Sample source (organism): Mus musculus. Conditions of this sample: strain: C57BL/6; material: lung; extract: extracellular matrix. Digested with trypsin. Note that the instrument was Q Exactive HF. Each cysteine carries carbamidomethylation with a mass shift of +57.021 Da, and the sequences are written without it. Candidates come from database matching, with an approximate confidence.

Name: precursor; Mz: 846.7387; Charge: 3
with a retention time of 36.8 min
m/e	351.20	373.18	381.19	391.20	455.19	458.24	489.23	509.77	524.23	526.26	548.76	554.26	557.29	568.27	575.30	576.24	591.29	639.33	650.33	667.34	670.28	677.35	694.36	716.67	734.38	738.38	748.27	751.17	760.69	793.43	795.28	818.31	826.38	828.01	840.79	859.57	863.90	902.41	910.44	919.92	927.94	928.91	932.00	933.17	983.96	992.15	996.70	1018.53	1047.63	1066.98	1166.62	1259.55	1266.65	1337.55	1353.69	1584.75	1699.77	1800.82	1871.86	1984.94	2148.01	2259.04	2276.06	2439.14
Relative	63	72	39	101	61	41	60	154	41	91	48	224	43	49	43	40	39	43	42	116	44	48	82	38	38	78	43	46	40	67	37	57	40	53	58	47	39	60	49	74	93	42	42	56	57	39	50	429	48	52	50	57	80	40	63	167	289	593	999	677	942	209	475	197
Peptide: VYQYLATDCASTFPQVHQGQPK [almost certain, 99%]
Formula: C113H168N30O35S
Monoisotopic mass: 2537.2009 Da
Error: -2.6 ppm
Cleavages seen: 13 of 21
Taxon: Mus musculus
Neutral mass: 2537.194 Da
Stretches of unproven order: C9-A10, T12-F13, P14-Q15, H17-K22
Assignments:
ion	m/z
b3	391.20
y9^2	509.77
a4	526.26
b4	554.26
internal-YQYL	568.27
b5-NH3	650.33
b5	667.34
y12^2	677.35
y6	694.36
y19^3	716.67
b6	738.38
y7	793.43
y18-H2O^2	983.96
y9	1018.53
y11	1266.65
y12	1353.69
y14	1584.75
y15	1699.77
y16	1800.82
y17	1871.86
y18	1984.94
y19	2148.01
y20-NH3	2259.04
y20	2276.06
y21	2439.14